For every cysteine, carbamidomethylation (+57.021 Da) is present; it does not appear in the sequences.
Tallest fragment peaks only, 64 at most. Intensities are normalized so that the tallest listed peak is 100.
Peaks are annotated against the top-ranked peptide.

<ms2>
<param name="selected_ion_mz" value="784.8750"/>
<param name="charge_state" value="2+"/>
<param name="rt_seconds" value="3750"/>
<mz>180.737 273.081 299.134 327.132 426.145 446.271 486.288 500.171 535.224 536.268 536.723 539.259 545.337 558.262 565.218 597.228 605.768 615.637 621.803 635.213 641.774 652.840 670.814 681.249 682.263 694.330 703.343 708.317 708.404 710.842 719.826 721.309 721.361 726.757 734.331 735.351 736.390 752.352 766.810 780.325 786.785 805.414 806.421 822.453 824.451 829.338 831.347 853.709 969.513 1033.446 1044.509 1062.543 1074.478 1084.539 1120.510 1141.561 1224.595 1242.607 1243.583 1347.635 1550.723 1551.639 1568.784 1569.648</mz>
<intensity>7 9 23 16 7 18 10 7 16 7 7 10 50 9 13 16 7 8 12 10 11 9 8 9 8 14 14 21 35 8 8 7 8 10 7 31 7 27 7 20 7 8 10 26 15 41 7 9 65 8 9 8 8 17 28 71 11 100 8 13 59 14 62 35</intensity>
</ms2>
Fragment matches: [(1242.607, "y11"), (1141.561, "y10"), (969.513, "y8"), (545.337, "y5"), (708.404, "y6"), (822.453, "y7"), (299.134, "a2"), (446.271, "y4"), (1084.539, "y9"), (327.132, "b2"), (694.330, "y12-H2O^2"), (703.343, "y12^2"), (621.803, "y11^2"), (1224.595, "y11-H2O"), (805.414, "y7-NH3")]
Possible peptides:
1) YYTGDFNYVAISR (confidence 99%)
Modified residues: none; Theoretical neutral mass: 1567.7307 Da; Error: +3.0 ppm; Matched intensity: 41%; Bonds covered: 9 of 12; Measured neutral mass: 1567.735 Da

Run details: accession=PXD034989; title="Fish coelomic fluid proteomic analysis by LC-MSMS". Protein digestion was performed with trypsin. The mass spectrometer was timsTOF Pro.